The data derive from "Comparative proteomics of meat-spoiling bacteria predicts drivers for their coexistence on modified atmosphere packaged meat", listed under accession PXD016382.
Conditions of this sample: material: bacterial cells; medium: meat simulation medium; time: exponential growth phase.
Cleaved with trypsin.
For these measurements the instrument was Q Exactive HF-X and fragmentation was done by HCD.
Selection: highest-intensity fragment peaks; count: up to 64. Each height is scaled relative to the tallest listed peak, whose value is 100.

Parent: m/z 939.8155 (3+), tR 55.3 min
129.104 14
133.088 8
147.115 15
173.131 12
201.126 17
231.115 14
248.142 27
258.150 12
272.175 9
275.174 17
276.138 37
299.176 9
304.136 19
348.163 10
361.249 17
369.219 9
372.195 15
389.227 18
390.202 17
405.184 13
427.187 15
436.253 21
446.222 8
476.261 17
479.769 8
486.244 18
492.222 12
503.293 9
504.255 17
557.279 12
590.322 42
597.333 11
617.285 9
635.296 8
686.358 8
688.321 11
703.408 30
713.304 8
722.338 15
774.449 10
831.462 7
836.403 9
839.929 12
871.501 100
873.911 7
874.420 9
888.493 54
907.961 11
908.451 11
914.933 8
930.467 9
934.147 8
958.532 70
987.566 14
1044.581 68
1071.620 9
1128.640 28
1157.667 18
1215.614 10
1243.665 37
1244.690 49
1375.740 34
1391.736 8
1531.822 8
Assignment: QFLGQMDKPDVDSIDGLSPAISIDQK (prob. 90%)
Modified residues: none | Precursor mass error: +12.2 ppm | Bonds covered: 14 of 25 | Neutral mass: 2816.425 Da | Order not shown by the fragments: Q1-F2, G4-I14
Peaks accounted for: y1-H2O at 129.104; y1 at 147.115; a2 at 248.142; y2-NH3 at 258.150; y2 at 275.174; b2 at 276.138; LGQ internal at 299.176; LSPA internal at 369.219; b3-NH3 at 372.195; b3 at 389.227; y3 at 390.202; PDVD internal at 427.187; y8++ at 436.253; y9++ at 479.769; y4 at 503.293; b5-NH3 at 557.279; y5 at 590.322; PAISID internal at 597.333; b6-NH3 at 688.321; y6 at 703.408; b13-H2O++ at 722.338; y7 at 774.449; b15-H2O++ at 836.403; y8 at 871.501; b16++ at 873.911; b16++ 13C at 874.420; b8-H2O at 930.467; parent-NH3+++ at 934.147; y9 at 958.532; y10 at 1071.620; y11 at 1128.640; y12 at 1243.665
Apparently also in the isolation window: SIM(ox)GVMSLGVGQGADVTIK (2+), giving b2 at 201.126; b3 at 348.163; y3 at 361.249; b4 at 405.184; b5 at 504.255; b6 at 635.296; y8 at 831.462; y9 at 888.493; y11 at 1044.581; y12 at 1157.667; y14 at 1375.740